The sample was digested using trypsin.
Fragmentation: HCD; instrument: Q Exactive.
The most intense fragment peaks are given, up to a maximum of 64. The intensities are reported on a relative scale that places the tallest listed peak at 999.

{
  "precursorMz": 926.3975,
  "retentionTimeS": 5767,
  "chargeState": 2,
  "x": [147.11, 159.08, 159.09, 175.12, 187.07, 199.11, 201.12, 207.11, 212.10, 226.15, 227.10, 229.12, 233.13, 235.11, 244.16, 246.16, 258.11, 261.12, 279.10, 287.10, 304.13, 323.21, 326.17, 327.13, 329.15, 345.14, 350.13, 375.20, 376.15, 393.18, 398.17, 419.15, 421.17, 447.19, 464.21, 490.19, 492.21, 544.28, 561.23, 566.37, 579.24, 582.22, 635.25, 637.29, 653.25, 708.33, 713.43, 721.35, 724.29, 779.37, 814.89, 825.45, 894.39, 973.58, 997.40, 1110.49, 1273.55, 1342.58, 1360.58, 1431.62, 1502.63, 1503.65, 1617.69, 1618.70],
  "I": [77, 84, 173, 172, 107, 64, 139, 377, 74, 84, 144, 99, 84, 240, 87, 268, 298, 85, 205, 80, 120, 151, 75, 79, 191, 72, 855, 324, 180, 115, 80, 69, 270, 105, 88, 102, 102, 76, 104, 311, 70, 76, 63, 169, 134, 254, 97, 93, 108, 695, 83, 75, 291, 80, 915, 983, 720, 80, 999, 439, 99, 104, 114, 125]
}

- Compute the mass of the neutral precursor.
  Taking the proton mass 1.00728 off the m/z and then multiplying by 2 gives 1850.780 Da.

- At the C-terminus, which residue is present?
  Arginine, R.

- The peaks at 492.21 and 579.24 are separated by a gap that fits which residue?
  With a residue mass of 87.03, serine (S) matches the gap of 87.03.

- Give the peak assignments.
  159.08 is int AS, 175.12 is y1, 187.07 is int DA, 207.11 is a2, 235.11 is b2, 246.16 is y2, 258.11 is int DAA, 279.10 is int YD, 345.14 is int DAAS, 350.13 is b3, 375.20 is y3, 393.18 is a4, 421.17 is b4, 464.21 is a5, 492.21 is b5, 561.23 is b6-18, 579.24 is b6, 637.29 is y5, 708.33 is y6, 724.29 is b7-18, 779.37 is y7, 894.39 is y8, 997.40 is y9, 1110.49 is y10, 1273.55 is y11, 1360.58 is y12, 1431.62 is y13, 1617.69 is y15, 1618.70 is y15 isotope

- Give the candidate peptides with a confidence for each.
  AYDAASYLCDAAFDEAR
How sure: 99%

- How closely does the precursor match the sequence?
  Error in ppm: +1.3 (calculated m/z 926.3963).

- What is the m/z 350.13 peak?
  The peak at m/z 350.13 is the ion b3, which here means the first 3 residues (AYD), charge 1+.

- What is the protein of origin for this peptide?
  Solute carrier family 25 member 3 (Tmpo, A0A8I6AFR4), residues 619 to 635.